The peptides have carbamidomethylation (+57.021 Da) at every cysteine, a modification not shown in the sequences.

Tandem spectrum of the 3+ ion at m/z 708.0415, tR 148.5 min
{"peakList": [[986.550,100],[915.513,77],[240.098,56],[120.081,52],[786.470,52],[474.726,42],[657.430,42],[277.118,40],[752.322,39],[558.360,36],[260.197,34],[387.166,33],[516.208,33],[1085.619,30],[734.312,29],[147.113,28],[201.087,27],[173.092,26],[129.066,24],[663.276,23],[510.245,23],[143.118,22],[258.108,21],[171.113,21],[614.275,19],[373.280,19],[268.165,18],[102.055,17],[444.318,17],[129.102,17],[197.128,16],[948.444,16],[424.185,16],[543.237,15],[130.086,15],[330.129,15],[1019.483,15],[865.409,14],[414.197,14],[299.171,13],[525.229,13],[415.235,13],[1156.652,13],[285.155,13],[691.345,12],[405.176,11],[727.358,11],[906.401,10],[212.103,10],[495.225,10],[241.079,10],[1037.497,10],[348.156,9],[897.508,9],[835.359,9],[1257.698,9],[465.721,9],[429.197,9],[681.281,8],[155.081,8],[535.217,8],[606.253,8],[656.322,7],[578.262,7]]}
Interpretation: EQFEFALTAVAEEVNAILK
Probability: 99%
Chemical formula: C97H152N22O31
Cleavages seen: 16 of 18
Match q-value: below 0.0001
From protein: Receptor-type tyrosine-protein phosphatase N2 (Ptprn2, P80560)
Residues: 979-997
Taxon: Mus musculus
Observed mass: 2121.103 Da
Order taken from the database: E1-Q2, E4-F5
Fragment ions:
986.550 y9+
915.513 y8+
240.098 b2-H2O+
120.081 imm. F
786.470 y7+
657.430 y6+
277.118 int FE
752.322 b6+
558.360 y5+
260.197 y2+
387.166 b3-H2O+
516.208 b4-H2O+
1085.619 y10+
734.312 b6-H2O+
147.113 y1+
201.087 int AE
173.092 int TA
663.276 b5-H2O+
143.118 int AV-CO
258.108 b2+
171.113 int AV
373.280 y3+
102.055 a1+
444.318 y4+
129.102 y1-H2O+
948.444 b8-H2O+
424.185 int FEF
130.086 y1-NH3+
330.129 int AEE
1019.483 b9-H2O+
865.409 b7+
414.197 int EVNA
299.171 int NAI
1156.652 y11+
285.155 int VNA
405.176 b3+
495.225 int FEFA
241.079 b2-NH3+
1037.497 b9+
348.156 int EFA
897.508 y8-H2O+
1257.698 y12+
429.197 int VAEE
681.281 b5+
155.081 int TA-H2O

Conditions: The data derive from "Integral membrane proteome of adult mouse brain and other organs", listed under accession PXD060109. organism=Mus musculus. The sample: genotype: wild type; material: forebrain; extract: integral membrane fraction (carbonate-extracted); time: adult. Digest: trypsin.